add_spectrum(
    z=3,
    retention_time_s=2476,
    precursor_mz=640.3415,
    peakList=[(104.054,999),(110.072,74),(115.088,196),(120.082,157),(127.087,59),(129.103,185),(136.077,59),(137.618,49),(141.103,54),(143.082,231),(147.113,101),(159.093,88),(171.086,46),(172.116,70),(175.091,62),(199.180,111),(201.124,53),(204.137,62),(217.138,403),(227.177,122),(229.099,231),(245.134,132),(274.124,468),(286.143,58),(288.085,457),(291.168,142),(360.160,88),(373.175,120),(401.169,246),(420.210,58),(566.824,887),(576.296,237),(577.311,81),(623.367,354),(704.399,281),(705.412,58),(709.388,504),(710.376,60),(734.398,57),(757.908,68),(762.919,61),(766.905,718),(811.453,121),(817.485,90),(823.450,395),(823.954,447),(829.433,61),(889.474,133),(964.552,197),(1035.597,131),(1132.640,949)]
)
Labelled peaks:
y1 147.113
y2 204.137
y3 291.168
y4 420.210
y6 576.296
y7 704.399
y8 817.485
y9 964.552
y10 1035.597
y11 1132.640
y11++ 566.824
y12++ 623.367
y14++ 709.388
y15++ 766.905
y16++ 823.450
b2 143.082
b3 274.124
y1-H2O 129.103
y15-H2O++ 757.908
a2 115.088
internal-ML-CO 217.138
internal-ML 245.134
internal-LDG 286.143
internal-DGD 288.085
internal-MLD 360.160
internal-GVES 373.175
internal-LDGD 401.169
imm(M) 104.054
imm(F) 120.082
y16++ M+1 823.954
Sequences that fit:
- AAMLDGDLPAFLKGVESGK (confident)
Modifications: none
Elemental formula: C85H139N21O27S
Precursor error: +8.2 ppm
Backbone bonds with an ion: 15 of 18
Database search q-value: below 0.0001
Source protein: Molybdopterin oxidoreductase (C3Y92_08225, A0A4P6HJE4)
Location: 378-396
Order taken from the database: G6-D7, G14-V15

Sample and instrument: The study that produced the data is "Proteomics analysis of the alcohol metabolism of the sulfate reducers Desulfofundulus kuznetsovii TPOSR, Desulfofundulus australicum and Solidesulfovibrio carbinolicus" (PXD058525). Conditions of this sample: material: cells; genotype: wild type; treatment: electron donor: methanol; dose: 20 mM; medium: sulfate basal medium with cobalt and vitamin B12; time: mid-exponential phase. Proteolysis was carried out with trypsin. Fragmentation by HCD; spectra measured on Orbitrap Exploris 480.